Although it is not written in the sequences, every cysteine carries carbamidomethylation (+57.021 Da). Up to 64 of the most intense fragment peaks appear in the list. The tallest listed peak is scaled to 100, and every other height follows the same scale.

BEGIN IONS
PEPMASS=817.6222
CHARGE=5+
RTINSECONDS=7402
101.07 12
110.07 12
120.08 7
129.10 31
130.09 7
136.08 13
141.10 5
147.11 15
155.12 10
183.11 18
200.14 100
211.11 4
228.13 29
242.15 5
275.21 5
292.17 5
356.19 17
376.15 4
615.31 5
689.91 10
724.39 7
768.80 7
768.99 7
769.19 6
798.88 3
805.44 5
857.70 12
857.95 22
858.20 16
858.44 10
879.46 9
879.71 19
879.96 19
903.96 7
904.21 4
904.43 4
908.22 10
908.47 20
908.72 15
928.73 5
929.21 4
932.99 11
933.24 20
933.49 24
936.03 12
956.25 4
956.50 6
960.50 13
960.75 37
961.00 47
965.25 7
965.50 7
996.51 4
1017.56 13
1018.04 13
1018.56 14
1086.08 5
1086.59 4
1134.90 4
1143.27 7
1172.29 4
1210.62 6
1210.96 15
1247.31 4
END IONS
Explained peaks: 147.11: y1+; 275.21: y2+; 689.91: y12++; 936.03: y16++; 1017.56: y17++; 1086.08: y18++; 724.39: y18+++; 1143.27: y29+++; 1172.29: y30+++; 1210.62: y31+++; 228.13: b2+; 356.19: b3+; 129.10: y1-H2O+; 130.09: y1-NH3+; 211.11: b2-NH3+; 200.14: a2+; 376.15: internal-PYD; 101.07: immonium Q; 110.07: immonium H; 120.08: immonium F; 136.08: immonium Y; 1210.96: y31+++ isotope
Proposed sequence: NIQVDSPYDISRAPDELHYTYLDTFGRPVIVAYKK
P(correct): 0.90
Modifications: none
Monoisotopic mass: 4083.0742 Da
Error: +0.1 ppm
Share of listed intensity explained: 41%
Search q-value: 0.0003
Observed mass: 4083.075 Da
Residues whose order the peaks leave open: N1-I2, P7-L17, T20-D23, T24-Y33

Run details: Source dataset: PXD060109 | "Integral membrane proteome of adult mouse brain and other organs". The sample analysed here came from Mus musculus. The sample: genotype: wild type; material: intestine; extract: integral membrane fraction (carbonate-extracted); time: adult. Proteins were cut into peptides with trypsin.